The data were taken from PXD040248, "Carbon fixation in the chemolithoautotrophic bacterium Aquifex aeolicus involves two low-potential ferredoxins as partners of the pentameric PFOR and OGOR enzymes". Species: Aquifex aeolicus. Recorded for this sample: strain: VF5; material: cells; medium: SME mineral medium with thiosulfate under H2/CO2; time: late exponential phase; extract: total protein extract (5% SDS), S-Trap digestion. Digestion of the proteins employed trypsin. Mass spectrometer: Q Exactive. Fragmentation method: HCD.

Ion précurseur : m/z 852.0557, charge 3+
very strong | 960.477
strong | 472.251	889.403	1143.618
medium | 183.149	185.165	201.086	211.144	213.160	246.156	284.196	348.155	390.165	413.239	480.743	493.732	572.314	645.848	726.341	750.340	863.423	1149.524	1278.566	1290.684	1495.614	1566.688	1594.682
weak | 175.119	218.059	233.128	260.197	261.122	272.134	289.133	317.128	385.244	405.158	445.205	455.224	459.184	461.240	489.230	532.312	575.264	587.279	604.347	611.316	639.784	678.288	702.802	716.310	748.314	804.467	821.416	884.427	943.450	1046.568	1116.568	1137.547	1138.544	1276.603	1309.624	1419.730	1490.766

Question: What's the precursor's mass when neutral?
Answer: A neutral mass of 2553.145 Da follows from (m/z − 1.00728) × 3.

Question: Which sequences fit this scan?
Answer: RDPLEDYPYEC(cam)GVPLYDPEAR
Certainty: 99%

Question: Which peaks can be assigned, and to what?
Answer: 175.12 (y1) | 183.15 (int. PL-CO) | 201.09 (int. EA) | 211.14 (int. PL) | 218.06 (int. C(cam)G) | 233.13 (b4-NH3^2) | 246.16 (y2) | 261.12 (int. YP) | 272.13 (b2) | 317.13 (int. C(cam)GV) | 390.17 (int. PYE) | 445.21 (b7^2) | 455.22 (y4-NH3) | 472.25 (y4) | 480.74 (y8^2) | 493.73 (b8^2) | 575.26 (b9^2) | 587.28 (y5) | 611.32 (b5) | 639.78 (b10^2) | 726.34 (b6) | 748.31 (b12^2) | 750.34 (y6) | 863.42 (y7) | 889.40 (b7) | 943.45 (y8-NH3) | 960.48 (y8) | 1116.57 (y10) | 1149.52 (b9) | 1276.60 (y11) | 1278.57 (b10) | 1495.61 (b12) | 1566.69 (a13) | 1594.68 (b13)
Likely co-fragmented peptide: LVAEFPNQTVC(cam)AIIK/2 at m/z 851.97, with 213.16 (b2) | 260.20 (y2) | 284.20 (b3) | 413.24 (b4) | 604.35 (y5) | 804.47 (y7) | 1046.57 (y9) | 1143.62 (y10) | 1290.68 (y11) | 1419.73 (y12) | 1490.77 (y13)